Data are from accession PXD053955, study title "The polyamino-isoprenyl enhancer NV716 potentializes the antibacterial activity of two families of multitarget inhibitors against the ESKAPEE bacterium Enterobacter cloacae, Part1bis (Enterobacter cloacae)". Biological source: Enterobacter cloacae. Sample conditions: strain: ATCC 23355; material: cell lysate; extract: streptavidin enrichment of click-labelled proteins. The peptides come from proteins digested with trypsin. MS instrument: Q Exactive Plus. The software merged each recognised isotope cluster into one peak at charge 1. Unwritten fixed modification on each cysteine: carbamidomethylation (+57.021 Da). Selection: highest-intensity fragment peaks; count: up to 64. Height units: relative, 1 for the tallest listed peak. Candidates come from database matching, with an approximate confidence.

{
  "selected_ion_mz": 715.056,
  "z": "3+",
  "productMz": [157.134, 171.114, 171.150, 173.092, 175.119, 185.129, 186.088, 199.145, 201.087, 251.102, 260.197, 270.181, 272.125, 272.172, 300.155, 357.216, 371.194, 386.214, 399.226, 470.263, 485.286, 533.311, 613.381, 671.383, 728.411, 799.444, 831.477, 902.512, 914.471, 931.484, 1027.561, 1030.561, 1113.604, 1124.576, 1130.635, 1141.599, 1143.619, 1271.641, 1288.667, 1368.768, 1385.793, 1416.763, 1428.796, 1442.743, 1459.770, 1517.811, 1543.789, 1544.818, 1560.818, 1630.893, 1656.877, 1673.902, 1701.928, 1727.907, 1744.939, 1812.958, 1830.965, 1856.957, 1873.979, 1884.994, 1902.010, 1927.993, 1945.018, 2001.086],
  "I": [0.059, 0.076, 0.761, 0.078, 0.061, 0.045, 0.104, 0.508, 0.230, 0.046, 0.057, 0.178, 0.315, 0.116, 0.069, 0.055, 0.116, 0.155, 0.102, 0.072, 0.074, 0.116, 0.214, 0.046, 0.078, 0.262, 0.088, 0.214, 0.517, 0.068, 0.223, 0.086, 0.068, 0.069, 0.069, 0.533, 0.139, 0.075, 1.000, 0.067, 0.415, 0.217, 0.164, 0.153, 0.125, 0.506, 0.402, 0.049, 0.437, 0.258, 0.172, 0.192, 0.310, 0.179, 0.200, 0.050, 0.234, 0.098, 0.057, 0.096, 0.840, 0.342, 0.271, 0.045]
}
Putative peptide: VVADAITK(+43.01)FNIDAEKVNPR (unlikely)
Precursor neutral mass: 2142.146 Da
Identified fragments:
- a2, 171.150
- y1, 175.119
- b2, 199.145
- b3, 270.181
- y2, 272.172
- internal DAI, 300.155
- internal EKV, 357.216
- internal ADAI, 371.194
- y3, 386.214
- y4, 485.286
- internal ITK(+43.01)F, 533.311
- y5, 613.381
- y16-17, 1856.957
- y16, 1873.979
- y17-17, 1927.993
- y17, 1945.018